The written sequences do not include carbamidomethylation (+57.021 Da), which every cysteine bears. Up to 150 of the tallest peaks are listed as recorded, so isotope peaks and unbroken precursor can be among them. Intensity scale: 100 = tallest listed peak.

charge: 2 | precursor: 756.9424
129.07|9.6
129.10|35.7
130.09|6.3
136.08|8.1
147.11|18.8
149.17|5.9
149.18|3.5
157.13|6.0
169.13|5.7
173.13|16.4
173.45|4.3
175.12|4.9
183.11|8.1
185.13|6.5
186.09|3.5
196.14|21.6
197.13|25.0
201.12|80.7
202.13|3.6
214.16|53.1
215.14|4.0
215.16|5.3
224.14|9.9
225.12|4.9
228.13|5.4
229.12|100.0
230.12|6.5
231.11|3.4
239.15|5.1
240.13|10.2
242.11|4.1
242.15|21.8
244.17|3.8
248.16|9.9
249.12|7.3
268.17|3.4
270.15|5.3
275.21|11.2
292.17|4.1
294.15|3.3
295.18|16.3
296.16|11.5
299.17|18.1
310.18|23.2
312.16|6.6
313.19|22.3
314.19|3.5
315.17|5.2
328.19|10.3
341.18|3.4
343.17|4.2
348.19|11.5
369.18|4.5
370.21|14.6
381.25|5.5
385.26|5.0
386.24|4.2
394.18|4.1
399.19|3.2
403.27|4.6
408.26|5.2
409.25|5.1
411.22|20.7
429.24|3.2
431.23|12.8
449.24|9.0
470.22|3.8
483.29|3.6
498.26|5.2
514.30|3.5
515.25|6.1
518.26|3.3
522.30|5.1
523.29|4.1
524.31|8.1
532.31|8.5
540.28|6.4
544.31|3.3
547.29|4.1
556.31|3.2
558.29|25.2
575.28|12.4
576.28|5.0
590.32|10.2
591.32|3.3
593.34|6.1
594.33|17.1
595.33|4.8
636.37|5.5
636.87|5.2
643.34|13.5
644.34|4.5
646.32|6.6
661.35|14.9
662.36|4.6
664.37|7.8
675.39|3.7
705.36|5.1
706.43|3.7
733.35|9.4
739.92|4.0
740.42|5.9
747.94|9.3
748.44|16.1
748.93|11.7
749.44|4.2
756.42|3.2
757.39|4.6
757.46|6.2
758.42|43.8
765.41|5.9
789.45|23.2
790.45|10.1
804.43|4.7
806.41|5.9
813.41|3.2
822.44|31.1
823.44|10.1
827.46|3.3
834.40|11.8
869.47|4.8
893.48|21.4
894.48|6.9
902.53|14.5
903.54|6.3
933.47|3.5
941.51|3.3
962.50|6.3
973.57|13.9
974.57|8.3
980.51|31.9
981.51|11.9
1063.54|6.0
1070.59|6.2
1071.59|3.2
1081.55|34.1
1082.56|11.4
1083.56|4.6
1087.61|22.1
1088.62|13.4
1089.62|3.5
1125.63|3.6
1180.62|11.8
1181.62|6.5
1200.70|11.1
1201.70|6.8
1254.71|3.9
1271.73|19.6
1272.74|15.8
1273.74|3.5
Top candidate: QIALNAIKEEQKK (near certain)
Mods: none
Formula: C66H117N19O21
Calculated monoisotopic mass: 1511.8671 Da
Precursor mass error: +2.1 ppm
Bonds covered: 11 of 12
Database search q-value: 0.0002
Protein's organism: Fusobacterium nucleatum
Measured neutral mass: 1511.870 Da
Stretches of unproven order: Q1-I2
Assignments: y1 147.11 | y2 275.21 | y3 403.27 | y4 532.31 | y5 661.35 | y6 789.45 | y7 902.53 | y8 973.57 | y9 1087.61 | y9++ 544.31 | y10 1200.70 | y11 1271.73 | y11++ 636.37 | b2 242.15 | b3 313.19 | y1-H2O 129.10 | y1-NH3 130.09 | y3-H2O 385.26 | y3-NH3 386.24 | y4-H2O 514.30 | y5-H2O 643.34 | y9-NH3 1070.59 | y11-NH3 1254.71 | b2-H2O 224.14 | b2-NH3 225.12 | b3-H2O 295.18 | b3-NH3 296.16 | b4-H2O 408.26 | b4-NH3 409.25 | b5-H2O 522.30 | b5-NH3 523.29 | b6-H2O 593.34 | b6-NH3 594.33 | b7-H2O 706.43 | a2 214.16 | precursor-H2O++ 747.94 | precursor-NH3++ 748.44 | int. ALN 299.17 | int. ALNA 370.21 | int. KEEQ 515.25 | a2 isotope 215.16 | b3 isotope 314.19 | b6-NH3 isotope 595.33 | y11++ isotope 636.87 | y5-H2O isotope 644.34 | y5 isotope 662.36 | precursor-NH3++ isotope 748.93 | precursor-NH3++ 2nd isotope 749.44 | y6 isotope 790.45 | y7 isotope 903.54 | y8 isotope 974.57 | y9-NH3 isotope 1071.59 | y9 isotope 1088.62 | y9 2nd isotope 1089.62 | y10 isotope 1201.70 | y11 isotope 1272.74 | y11 2nd isotope 1273.74

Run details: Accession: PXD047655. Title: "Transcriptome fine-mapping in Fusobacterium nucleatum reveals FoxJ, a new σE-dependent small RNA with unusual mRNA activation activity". organism=Fusobacterium nucleatum subsp. nucleatum ATCC 23726. Recorded for this sample: strain: ATCC 23726; material: cells; genome: NZ_CP028109.1. Digest: trypsin. Fragmentation: HCD; instrument: Orbitrap Fusion.